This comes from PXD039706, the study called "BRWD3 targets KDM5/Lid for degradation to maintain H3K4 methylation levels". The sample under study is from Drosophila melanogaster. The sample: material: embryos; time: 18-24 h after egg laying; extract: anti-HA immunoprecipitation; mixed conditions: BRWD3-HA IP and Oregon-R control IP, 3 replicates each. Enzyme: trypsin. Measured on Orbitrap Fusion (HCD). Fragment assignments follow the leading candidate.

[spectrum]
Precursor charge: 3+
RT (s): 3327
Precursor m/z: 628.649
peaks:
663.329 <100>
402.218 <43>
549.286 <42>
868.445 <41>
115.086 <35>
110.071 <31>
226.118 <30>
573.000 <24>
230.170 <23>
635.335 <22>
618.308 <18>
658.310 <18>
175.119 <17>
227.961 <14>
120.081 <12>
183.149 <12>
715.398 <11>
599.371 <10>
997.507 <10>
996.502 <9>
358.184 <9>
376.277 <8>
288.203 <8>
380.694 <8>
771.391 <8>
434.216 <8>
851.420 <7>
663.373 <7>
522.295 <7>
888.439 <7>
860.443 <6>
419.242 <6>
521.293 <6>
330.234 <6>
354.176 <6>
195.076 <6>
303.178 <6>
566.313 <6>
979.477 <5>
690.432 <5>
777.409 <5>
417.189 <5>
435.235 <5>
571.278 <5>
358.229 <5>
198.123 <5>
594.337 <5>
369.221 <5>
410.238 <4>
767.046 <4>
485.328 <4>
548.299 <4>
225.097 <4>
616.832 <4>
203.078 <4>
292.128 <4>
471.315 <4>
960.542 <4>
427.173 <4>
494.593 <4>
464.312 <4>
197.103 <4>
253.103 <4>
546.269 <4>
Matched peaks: [(175.119, "y1 +R"), (303.178, "y2 +Q"), (434.216, "y3 +M"), (571.278, "y4 +H"), (658.310, "y5 +S"), (771.391, "y6 +L"), (868.445, "y7 +P"), (996.502, "y8 +Q"), (402.218, "b2 +[TMT6plex]-GD"), (549.286, "b3 +F"), (663.329, "b4 +N"), (888.439, "b6 +PQ"), (417.189, "y3-17"), (851.420, "y7-17"), (979.477, "y8-17"), (521.293, "a3"), (635.335, "a4"), (860.443, "a6"), (197.103, "int(SH-28)"), (198.123, "int(PQ-28)"), (225.097, "int(SH)"), (226.118, "int(PQ)"), (354.176, "int(PQQ)"), (435.235, "int(PLSH)"), (110.071, "Imm-H"), (120.081, "Imm-F"), (230.170, "whole tag"), (997.507, "y8 M+1")]
Candidate peptides: {"[TMT6plex]-GDFNPQQPLSHMQR": "99%"}
Modified residues: a TMT 6/10/11-plex tag on the N-terminus
Formula: C78[13C]4H127N24[15N]O24S
Monoisotopic mass: 1882.9311 Da
Backbone bonds with an ion: 11 of 13
Protein: Cytokine-like nuclear factor N-PAC (Ndf, Q8T079)
Observed mass: 1882.925 Da
Residues whose order the peaks leave open: G1-D2, P5-Q6